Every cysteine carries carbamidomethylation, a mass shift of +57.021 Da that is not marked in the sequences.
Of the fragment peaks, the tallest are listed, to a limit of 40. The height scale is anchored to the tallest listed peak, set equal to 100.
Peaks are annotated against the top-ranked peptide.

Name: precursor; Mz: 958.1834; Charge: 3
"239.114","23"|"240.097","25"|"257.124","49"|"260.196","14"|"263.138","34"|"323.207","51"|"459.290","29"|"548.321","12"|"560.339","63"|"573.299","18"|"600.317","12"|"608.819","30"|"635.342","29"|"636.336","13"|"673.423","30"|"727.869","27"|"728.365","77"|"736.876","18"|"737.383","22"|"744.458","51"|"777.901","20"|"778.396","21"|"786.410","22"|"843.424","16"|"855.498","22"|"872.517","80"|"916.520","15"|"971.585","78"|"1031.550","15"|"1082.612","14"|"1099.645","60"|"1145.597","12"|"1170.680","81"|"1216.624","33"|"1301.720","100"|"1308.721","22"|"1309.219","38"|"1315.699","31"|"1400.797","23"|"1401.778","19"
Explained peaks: 260.20 y2; 459.29 y4; 560.34 y5; 673.42 y6; 744.46 y7; 872.52 y8; 971.59 y9; 1099.65 y10; 1170.68 y11; 1301.72 y12; 1400.80 y13; 257.12 b2; 736.88 b14++; 786.41 b15++; 855.50 y8-NH3; 1082.61 y10-NH3; 239.11 b2-H2O; 240.10 b2-NH3; 727.87 b14-H2O++; 728.37 b14-NH3++; 777.90 b15-NH3++; 843.42 b16-NH3++; 323.21 int(PPK); 548.32 int(PPKPQ); 737.38 b14++ isotope; 778.40 b15-NH3++ isotope
Possible sequences:
- QQPPKPQSPALDNAVMAQVQAITAQLK - strong, 90%
Modified residues: none | Calculated monoisotopic mass: 2871.5277 Da | Mass error: +0.2 ppm | Protein: SR-related and CTD-associated factor 4 (SCAF4, O95104) | Species: Homo sapiens

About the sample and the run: The analysed material came from Homo sapiens. Experimental condition: strain: K562; treatment: none (nuclear proteome); extract: nuclear extract, FASP digest; method: label-free, SAX fractionation; fraction: SAX pH 6. Peptide fragmentation: HCD.